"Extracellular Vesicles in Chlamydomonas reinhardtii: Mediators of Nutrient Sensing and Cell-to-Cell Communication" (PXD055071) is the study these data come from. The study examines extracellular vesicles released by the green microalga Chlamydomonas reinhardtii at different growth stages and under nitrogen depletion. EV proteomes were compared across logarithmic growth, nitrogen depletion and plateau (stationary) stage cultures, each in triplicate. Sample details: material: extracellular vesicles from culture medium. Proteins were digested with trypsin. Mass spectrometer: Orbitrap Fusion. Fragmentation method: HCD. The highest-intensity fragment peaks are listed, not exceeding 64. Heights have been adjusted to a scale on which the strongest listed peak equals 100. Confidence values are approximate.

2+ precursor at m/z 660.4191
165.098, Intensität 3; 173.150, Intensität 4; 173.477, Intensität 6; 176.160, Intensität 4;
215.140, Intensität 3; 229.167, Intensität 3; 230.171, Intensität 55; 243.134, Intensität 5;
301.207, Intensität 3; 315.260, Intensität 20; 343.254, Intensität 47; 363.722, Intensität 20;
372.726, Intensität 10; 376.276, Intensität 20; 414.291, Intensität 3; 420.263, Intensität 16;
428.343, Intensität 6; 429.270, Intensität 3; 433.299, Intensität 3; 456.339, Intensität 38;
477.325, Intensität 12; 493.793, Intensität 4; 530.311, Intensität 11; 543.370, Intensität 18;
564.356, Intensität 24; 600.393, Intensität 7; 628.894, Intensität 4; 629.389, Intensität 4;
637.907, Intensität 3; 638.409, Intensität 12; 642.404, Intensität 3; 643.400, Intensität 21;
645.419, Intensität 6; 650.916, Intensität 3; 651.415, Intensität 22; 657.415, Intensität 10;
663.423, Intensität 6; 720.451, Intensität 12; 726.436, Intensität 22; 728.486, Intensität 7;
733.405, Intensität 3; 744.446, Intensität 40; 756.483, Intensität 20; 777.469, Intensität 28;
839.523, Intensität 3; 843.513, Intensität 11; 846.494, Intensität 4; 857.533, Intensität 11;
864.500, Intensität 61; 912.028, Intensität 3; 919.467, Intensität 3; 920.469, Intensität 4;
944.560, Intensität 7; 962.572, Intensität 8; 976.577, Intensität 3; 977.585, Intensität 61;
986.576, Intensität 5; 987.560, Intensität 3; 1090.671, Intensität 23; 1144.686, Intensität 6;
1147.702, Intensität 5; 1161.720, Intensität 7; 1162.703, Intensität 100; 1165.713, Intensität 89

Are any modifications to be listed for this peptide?
Affirmative: a TMT 6/10/11-plex tag on the N-terminus and a TMT 6/10/11-plex tag on K9.

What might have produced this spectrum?
(+229.16)-LLSGGVSTK(+229.16) [very strong, 99%]

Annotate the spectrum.
cleaved tag (230.171); a(1) (315.260); b(1) (343.254); y(1) (376.276); a(2) (428.343); b(2) (456.339); y(2) (477.325); b(3) (543.370); y(3) (564.356); b(4) (600.393); y(4)-H2O (645.419); precursor-H2O++ (651.415); b(5) (657.415); y(4) (663.423); y(5) (720.451); a(6) (728.486); b(6) (756.483); y(6) (777.469); b(7) (843.513); y(7)-H2O (846.494); y(7) (864.500); b(8) (944.560); y(8) (977.585)

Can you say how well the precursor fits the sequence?
Expected m/z 660.4186; deviation +0.8 ppm.

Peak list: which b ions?
b1, b2, b3, b4, b5, b6, b7 and b8.